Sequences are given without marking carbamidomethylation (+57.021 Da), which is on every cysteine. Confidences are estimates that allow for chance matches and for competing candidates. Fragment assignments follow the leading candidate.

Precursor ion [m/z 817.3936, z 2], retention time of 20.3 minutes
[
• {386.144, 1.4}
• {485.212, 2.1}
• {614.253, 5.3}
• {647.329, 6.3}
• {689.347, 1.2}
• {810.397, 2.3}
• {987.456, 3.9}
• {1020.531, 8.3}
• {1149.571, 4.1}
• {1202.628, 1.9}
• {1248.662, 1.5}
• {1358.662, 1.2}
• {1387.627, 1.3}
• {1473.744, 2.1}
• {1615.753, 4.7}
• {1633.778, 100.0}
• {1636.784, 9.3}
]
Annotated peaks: 386.144 -> b3; 485.212 -> b4; 614.253 -> b5; 647.329 -> y6; 810.397 -> y7; 987.456 -> b8; 1020.531 -> y9; 1149.571 -> y10; 1248.662 -> y11; 1358.662 -> y12-H2O; 1473.744 -> y13; 1633.778 -> prec
Call: CPQVEPLYPSQSTK
Match confidence: 90%
Mods: only the fixed ones | Molecular formula: C71H112N18O24S | Matched intensity: 88% | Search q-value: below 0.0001 | Organism: Periconia digitata | Neutral mass: 1632.773 Da | Order taken from the database: P2-Q3, P6-L7, P9-K14

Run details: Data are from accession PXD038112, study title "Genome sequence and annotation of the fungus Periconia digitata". Sample origin: Periconia digitata. Conditions of this sample: strain: Y3 (CNCM I-4278); material: mycelium. Digestion protease: trypsin. Measured on timsTOF Pro.